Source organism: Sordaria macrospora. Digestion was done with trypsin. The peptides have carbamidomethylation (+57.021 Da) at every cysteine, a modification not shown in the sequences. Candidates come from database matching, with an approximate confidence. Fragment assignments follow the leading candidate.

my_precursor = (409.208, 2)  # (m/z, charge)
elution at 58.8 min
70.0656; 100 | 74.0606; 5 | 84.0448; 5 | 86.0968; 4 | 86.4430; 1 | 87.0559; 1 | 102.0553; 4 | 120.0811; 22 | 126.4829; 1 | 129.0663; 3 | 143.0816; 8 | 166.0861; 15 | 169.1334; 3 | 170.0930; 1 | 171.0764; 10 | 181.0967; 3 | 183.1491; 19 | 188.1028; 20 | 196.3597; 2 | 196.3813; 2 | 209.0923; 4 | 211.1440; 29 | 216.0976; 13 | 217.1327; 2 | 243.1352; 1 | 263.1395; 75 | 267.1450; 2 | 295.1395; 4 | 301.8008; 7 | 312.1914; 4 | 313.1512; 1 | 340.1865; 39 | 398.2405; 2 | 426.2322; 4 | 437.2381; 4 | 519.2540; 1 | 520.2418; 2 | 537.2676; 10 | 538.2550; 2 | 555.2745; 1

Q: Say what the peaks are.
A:
70.0656 → Imm-P
74.0606 → Imm-T
84.0448 → Imm-E-18
86.0968 → Imm-L/I
87.0559 → a1
102.0553 → Imm-E
120.0811 → Imm-F
166.0861 → y1
183.1491 → int PL-28
188.1028 → a2
211.1440 → int PL
216.0976 → b2
243.1352 → int LE
263.1395 → y2
295.1395 → b3-18
312.1914 → int TPL
313.1512 → b3
340.1865 → int PLE
398.2405 → a4
426.2322 → b4
437.2381 → int PLEP
537.2676 → b5-18
538.2550 → b5-17
555.2745 → b5

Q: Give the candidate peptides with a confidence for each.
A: NTPLEPF
How sure: 95%

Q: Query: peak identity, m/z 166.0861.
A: That peak, m/z 166.0861, is y1: the last residue (F), charge 1+.

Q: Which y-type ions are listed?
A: y1 and y2.

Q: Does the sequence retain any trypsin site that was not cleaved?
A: None present.